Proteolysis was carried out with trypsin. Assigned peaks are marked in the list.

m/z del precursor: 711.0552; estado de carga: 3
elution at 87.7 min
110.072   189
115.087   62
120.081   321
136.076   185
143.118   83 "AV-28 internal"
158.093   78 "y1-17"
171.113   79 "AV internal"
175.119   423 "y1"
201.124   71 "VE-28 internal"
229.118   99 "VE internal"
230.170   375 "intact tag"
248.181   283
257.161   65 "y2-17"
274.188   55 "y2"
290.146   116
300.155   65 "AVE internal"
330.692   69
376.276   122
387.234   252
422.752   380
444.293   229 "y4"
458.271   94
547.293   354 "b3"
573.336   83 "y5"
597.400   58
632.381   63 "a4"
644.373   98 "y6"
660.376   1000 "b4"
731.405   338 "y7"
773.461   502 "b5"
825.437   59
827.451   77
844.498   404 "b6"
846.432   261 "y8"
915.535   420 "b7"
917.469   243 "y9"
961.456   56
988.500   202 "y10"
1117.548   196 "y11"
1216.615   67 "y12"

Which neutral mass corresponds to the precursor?
2130.144 Da, i.e. (m/z − 1.00728) × 3.

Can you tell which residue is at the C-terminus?
The residue is arginine (R).

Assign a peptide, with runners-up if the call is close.
[TMT6plex]-STELIAAVEAADSAEGLVR
Confidence: almost certain
Lower-ranked matches: none

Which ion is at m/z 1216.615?
mz=1216.615; ion=y12; description=the last 12 residues (VEAADSAEGLVR), charge 1+